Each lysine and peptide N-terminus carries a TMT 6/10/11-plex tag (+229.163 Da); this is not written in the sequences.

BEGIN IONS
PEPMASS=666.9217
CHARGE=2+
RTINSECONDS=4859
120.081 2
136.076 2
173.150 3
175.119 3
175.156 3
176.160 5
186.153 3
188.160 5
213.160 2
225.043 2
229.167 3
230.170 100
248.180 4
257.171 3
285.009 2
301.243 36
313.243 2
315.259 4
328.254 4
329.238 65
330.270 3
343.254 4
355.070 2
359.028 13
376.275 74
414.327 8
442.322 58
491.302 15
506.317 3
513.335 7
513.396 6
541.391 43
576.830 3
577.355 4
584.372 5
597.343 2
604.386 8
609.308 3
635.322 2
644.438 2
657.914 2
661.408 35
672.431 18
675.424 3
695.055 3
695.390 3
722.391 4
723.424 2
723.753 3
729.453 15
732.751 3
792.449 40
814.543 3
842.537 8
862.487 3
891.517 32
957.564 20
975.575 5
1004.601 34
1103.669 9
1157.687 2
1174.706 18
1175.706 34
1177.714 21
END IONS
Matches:
1. VIVMGLDK: 0.99
Mods: only the fixed ones
Formula: C55[13C]8H111N11[15N]2O15S
Bond coverage: 7 of 7
Organism: Drosophila melanogaster
Observed mass: 1331.829 Da
Residues the ladder does not order: none
Peak labels: 376.275 = y1 | 491.302 = y2 | 604.386 = y3 | 661.408 = y4 | 792.449 = y5 | 891.517 = y6 | 1004.601 = y7 | 329.238 = b1 | 442.322 = b2 | 541.391 = b3 | 672.431 = b4 | 729.453 = b5 | 842.537 = b6 | 957.564 = b7 | 301.243 = a1 | 414.327 = a2 | 513.396 = a3 | 644.438 = a4 | 814.543 = a6 | 657.914 = p-H2O++ | 213.160 = internal IV | 230.170 = whole tag

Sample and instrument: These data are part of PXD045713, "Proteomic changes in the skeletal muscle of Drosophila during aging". Taxonomy: Drosophila melanogaster. Recorded for this sample: run type: fraction series; strain: w1118; material: thorax (skeletal muscle), male; mixed conditions: age 1 week and 8 weeks; fraction: 11. Digestion: trypsin. The fragmentation method was HCD, and the measurements were made on Orbitrap Fusion.